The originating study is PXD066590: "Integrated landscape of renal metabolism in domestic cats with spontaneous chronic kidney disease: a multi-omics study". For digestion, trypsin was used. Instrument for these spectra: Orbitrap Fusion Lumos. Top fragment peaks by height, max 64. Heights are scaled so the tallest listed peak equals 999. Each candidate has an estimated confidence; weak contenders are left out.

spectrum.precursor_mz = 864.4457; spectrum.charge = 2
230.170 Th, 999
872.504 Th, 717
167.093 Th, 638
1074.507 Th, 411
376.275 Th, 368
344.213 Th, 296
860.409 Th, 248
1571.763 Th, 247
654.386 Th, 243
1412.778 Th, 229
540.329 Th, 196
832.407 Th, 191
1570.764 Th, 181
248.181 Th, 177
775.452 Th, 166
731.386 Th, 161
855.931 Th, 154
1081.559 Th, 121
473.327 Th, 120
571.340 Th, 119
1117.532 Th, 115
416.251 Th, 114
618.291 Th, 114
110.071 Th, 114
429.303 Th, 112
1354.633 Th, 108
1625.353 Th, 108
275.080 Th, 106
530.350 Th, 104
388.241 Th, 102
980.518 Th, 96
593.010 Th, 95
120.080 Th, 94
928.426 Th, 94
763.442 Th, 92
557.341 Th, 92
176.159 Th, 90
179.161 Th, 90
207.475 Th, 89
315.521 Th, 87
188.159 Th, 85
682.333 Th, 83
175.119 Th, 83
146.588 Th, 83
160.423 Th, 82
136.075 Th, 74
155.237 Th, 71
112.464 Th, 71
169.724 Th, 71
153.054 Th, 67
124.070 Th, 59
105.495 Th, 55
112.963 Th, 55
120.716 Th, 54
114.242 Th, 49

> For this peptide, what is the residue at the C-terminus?
Lysine, symbol K.

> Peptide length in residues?
Residue count: 10.

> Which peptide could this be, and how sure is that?
[+229.1629]-NINC[+57.0215]EVDMFK[+229.1629]
Conf.: 0.98

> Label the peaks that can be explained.
- 120.080: immonium F
- 230.170: intact tag
- 344.213: b1
- 376.275: y1
- 429.303: a2
- 571.340: b3
- 654.386: y3
- 855.931: p-NH3²⁺
- 860.409: b5
- 1074.507: b7

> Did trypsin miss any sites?
Missed cleavages: none.

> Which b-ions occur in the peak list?
b1, b3, b5 and b7.

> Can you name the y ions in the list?
y1 and y3.